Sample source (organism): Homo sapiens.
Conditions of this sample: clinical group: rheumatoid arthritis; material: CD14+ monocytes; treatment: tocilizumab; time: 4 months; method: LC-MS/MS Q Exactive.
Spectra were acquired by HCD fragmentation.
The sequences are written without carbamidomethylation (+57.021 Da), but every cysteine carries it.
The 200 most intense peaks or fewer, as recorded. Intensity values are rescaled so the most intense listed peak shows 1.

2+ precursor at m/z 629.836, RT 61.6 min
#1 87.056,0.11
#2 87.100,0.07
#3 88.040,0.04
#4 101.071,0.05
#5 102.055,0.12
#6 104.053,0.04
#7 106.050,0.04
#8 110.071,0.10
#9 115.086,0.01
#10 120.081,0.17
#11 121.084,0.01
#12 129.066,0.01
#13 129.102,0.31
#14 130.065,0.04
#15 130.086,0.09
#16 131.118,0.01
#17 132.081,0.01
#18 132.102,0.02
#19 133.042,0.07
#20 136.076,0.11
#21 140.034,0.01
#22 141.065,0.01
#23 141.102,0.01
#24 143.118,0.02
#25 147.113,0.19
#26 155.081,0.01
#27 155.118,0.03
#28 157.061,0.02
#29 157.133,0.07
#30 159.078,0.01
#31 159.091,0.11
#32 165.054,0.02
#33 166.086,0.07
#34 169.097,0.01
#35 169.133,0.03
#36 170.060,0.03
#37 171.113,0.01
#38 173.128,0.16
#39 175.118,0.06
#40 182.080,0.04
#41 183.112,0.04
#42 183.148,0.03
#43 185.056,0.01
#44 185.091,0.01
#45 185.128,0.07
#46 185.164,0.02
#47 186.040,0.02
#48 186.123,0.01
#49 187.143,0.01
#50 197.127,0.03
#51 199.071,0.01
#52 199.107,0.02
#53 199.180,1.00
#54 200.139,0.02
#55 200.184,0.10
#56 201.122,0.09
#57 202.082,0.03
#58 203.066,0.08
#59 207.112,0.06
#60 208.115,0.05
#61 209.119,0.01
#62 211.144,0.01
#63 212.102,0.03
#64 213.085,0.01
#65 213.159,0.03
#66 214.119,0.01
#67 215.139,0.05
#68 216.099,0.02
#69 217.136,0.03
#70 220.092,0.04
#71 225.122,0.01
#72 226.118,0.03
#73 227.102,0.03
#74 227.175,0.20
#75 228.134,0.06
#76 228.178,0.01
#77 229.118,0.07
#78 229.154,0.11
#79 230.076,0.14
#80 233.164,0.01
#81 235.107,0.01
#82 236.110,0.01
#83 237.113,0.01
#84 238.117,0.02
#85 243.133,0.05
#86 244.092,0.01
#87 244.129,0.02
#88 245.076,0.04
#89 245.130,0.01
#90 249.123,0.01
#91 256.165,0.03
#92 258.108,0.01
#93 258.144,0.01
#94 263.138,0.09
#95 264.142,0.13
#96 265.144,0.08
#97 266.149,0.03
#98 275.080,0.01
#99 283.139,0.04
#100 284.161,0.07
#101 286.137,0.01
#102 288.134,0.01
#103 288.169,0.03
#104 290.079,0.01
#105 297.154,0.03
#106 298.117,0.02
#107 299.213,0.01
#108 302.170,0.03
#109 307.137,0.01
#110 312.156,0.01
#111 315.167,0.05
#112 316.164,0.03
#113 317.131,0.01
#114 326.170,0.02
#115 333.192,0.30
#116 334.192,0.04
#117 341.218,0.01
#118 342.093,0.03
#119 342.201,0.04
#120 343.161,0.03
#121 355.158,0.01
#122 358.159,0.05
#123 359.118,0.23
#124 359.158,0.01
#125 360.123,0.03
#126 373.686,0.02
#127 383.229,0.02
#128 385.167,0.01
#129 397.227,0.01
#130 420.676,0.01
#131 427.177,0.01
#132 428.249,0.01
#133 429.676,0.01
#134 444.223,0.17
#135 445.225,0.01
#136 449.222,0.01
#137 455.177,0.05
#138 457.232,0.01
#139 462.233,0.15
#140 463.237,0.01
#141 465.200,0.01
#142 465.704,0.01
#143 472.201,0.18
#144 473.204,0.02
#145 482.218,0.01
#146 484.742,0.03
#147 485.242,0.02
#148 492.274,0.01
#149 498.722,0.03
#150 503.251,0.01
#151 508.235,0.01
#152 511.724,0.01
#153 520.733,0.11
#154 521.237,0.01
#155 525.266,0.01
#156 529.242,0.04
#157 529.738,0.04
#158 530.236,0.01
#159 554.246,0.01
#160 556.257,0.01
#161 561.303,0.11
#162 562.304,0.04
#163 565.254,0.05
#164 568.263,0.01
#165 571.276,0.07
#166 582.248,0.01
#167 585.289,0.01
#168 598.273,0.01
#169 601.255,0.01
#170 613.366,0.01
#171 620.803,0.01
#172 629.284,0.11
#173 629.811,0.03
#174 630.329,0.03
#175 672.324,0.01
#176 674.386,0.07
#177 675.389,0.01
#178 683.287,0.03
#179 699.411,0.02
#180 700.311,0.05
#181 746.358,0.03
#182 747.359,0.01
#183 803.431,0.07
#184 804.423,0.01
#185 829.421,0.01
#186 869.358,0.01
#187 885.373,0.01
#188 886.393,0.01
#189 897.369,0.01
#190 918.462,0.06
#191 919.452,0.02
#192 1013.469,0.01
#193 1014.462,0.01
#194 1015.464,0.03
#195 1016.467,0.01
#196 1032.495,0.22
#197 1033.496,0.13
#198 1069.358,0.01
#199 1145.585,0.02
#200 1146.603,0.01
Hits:
#1 LINDELVEWK	near certain
Modifications: none | Explained intensity: 48% | Bonds covered: 9 of 9 | Taxon: Homo sapiens | Neutral mass: 1257.657 Da | Order taken from the database: none
Ion assignments: imm. N = 87.056, imm. D = 88.040, imm. E = 102.055, y1-18 = 129.102, y1-17 = 130.086, y1 = 147.113, imm. W = 159.091, a2 = 199.180, a2 isotope = 200.184, b2 = 227.175, b2 isotope = 228.178, y2-17 = 316.164, y2 = 333.192, y2 isotope = 334.192, b3 = 341.218, int ELV = 342.201, int IND = 343.161, int DEL = 358.159, int NDE = 359.118, int NDE isotope = 360.123, y3-18 = 444.223, y3-18 isotope = 445.225, int DELV = 457.232, y3 = 462.233, y3 isotope = 463.237, int INDE = 472.201, int INDE isotope = 473.204, y8-17^2+ = 508.235, y4 = 561.303, y4 isotope = 562.304, b5-17 = 568.263, b5 = 585.289, y5 = 674.386, y5 isotope = 675.389, y6 = 803.431, y7 = 918.462, y8-17 = 1015.464, y8-17 isotope = 1016.467, y8 = 1032.495, y8 isotope = 1033.496, y9 = 1145.585